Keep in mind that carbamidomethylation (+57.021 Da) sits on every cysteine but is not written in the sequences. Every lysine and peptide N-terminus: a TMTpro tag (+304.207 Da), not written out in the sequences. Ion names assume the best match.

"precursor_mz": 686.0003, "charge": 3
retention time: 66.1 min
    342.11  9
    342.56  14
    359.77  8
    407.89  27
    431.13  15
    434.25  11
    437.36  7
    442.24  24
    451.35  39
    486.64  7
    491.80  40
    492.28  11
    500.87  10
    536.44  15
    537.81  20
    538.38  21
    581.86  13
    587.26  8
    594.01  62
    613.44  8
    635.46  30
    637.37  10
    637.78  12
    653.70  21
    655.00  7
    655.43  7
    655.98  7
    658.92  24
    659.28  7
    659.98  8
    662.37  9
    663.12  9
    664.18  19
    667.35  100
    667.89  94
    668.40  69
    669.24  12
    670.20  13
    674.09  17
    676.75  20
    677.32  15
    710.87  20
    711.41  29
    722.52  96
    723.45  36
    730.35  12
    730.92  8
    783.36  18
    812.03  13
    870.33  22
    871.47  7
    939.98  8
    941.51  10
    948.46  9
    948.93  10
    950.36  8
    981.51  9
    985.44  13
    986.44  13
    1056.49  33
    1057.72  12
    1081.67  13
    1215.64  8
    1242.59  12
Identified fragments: 594.01 (b8^2); 451.35 (b5^2); 1056.49 (y9); 407.89 (b4^2); 870.33 (y7); 783.36 (y6); 536.44 (b7^2); 342.56 (b3^2); 812.03 (b12^2); 985.44 (y8); 730.35 (b11^2); 1242.59 (y11); 637.78 (b9^2); 434.25 (y3); 941.51 (b14^2); 500.87 (b6^2); 871.47 (y7 M+1); 655.43 (a3)
Call: LHQMSVADSGEYVCR 99%
Mods: only the fixed ones; Molecular formula: C80[13C]7H139N23[15N]2O28S2; Error: -2.3 ppm; Bond coverage: 10 of 14; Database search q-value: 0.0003; Neutral mass: 2054.979 Da

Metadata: The sample is from Homo sapiens. Proteolysis was carried out with trypsin. Which instrument and fragmentation? Orbitrap Fusion Lumos and CID. Fragment masses are of low resolution, good to about 0.5 m/z.